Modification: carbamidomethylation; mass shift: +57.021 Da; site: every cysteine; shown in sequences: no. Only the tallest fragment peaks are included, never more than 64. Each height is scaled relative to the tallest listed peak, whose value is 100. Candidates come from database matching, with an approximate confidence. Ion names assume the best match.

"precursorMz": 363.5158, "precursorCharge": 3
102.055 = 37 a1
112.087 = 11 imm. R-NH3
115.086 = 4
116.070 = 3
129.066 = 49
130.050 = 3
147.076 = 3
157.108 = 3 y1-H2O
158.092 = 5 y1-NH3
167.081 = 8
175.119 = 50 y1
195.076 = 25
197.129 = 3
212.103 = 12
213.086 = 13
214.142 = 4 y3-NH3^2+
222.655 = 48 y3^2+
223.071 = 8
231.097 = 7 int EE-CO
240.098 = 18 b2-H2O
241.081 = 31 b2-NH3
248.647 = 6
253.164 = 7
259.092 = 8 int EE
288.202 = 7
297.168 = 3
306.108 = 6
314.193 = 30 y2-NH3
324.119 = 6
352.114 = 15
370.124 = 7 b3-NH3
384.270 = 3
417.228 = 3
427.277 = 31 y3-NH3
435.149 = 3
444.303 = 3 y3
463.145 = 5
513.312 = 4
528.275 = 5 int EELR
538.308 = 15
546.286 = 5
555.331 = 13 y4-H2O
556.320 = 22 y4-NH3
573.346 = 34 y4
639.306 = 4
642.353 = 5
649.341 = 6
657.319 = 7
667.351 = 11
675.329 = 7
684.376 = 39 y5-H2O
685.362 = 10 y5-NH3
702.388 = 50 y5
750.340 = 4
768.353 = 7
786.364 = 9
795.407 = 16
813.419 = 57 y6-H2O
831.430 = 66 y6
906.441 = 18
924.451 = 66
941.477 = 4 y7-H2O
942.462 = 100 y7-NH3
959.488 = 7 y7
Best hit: EQEEELRR (99%)
Formula: C43H73N15O18; Precursor mass error: -0.2 ppm; Cleavages seen: 6 of 7; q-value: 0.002

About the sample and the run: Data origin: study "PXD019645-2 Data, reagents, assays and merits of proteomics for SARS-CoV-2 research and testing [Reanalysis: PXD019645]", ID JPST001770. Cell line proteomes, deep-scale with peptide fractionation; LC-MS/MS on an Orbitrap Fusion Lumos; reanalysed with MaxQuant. Cleavage enzyme: trypsin. Source instrument: Orbitrap Fusion Lumos.